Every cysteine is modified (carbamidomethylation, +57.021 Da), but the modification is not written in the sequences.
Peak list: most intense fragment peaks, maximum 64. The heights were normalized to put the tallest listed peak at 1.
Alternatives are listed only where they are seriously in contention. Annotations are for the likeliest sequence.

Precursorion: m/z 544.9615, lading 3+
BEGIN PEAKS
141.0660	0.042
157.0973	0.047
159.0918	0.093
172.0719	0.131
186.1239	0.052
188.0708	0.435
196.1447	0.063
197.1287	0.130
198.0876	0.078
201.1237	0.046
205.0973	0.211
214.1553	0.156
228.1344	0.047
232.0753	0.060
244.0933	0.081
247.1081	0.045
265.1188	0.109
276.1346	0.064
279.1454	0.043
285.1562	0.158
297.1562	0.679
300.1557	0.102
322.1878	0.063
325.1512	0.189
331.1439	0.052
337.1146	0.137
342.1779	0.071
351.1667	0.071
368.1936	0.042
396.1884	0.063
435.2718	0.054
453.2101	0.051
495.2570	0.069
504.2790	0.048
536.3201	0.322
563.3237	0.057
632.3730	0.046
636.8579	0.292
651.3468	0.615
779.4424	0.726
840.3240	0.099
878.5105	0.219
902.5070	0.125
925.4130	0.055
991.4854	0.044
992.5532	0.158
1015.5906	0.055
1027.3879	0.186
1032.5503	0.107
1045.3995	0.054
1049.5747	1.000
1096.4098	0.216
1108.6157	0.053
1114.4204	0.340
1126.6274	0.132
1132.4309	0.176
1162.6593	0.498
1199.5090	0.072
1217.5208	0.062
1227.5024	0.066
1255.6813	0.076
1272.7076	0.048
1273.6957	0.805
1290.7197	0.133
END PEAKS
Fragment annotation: y2 +RF = 322.1878 | y3 +I = 435.2718 | y4 +T = 536.3201 | y5 +D = 651.3468 | y6 +K = 779.4424 | y7 +V = 878.5105 | y8 +N = 992.5532 | y9 +G = 1049.5747 | y10 +I = 1162.6593 | y11 +Q = 1290.7197 | b3 +EGG = 244.0933 | y9-NH3 = 1032.5503 | y11-H2O = 1272.7076 | y11-NH3 = 1273.6957 | y11-H2O++ = 636.8579 | b4-H2O = 325.1512 | b5-H2O = 453.2101 | internal GV = 157.0973 | internal GN = 172.0719 | internal VQ = 228.1344 | internal GVQ = 285.1562 | internal GGVQ = 342.1779
Peptide candidates: {"EGGVQIGNVKDTIRF": "99%"}
Elemental formula: C71H117N21O23; Theoretical neutral mass: 1631.8631 Da; Precursor error: -0.3 ppm; Explained intensity: 55%; Backbone bonds with an ion: 11 of 14; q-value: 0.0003; Protein's organism: Caenorhabditis elegans; Precursor neutral mass: 1631.863 Da; Stretches of unproven order: E1-G3, R14-F15

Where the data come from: The biological material was derived from Caenorhabditis elegans. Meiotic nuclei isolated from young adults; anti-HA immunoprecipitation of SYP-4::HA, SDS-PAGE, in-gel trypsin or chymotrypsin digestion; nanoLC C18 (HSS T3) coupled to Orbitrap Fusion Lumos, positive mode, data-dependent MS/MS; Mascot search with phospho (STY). Sample details: strain: syp-4::ha(ie29); gfp::cosa-1(meIs8); genotype: HA-tagged SYP-4, GFP-tagged COSA-1; material: meiotic nuclei from germline; time: young adult (48 hours after L1); medium: peptone-enriched nematode growth medium with E. coli OP50; treatment: bait: anti-HA antibody (SYP-4::HA); extract: anti-HA immunoprecipitation, in-gel digestion. Proteolysis: chymotrypsin.